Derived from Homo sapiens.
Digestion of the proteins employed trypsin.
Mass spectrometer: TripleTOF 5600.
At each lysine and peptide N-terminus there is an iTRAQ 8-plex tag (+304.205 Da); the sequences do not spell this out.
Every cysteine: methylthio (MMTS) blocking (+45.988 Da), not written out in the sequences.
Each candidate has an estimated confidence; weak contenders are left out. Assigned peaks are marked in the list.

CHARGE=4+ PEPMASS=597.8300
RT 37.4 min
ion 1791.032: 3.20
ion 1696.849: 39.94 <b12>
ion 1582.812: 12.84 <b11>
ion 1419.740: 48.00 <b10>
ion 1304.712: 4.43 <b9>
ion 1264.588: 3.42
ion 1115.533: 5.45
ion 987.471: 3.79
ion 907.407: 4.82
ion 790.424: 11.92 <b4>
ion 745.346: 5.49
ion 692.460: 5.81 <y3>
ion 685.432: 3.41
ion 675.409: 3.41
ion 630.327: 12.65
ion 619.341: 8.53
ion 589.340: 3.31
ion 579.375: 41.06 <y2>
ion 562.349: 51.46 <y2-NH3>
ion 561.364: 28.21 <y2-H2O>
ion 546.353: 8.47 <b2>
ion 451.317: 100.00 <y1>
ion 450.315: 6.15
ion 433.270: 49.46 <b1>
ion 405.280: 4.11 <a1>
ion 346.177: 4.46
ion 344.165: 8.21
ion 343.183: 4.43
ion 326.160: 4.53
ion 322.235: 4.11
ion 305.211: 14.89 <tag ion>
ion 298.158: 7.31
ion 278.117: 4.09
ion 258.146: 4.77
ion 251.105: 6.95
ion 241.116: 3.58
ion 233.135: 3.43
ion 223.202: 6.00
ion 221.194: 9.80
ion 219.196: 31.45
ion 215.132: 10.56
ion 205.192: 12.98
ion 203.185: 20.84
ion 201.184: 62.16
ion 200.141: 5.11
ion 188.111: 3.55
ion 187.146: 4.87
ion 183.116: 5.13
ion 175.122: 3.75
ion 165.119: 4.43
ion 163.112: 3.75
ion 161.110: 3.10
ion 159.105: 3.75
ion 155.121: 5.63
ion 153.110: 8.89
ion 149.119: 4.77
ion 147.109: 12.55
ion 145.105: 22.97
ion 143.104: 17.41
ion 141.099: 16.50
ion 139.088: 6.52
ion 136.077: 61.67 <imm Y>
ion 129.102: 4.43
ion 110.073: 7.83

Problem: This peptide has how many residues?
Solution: A total of 15 residues.

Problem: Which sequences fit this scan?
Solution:
  QLEDGRTLSDYNIQK, 0.99

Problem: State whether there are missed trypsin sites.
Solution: Number missed: 1, directly after R6.

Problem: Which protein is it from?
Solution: Ubiquitin-ribosomal protein eL40 fusion protein (UBA52, P62987), residues 49 to 63 (other genes whose proteins hold it: 3).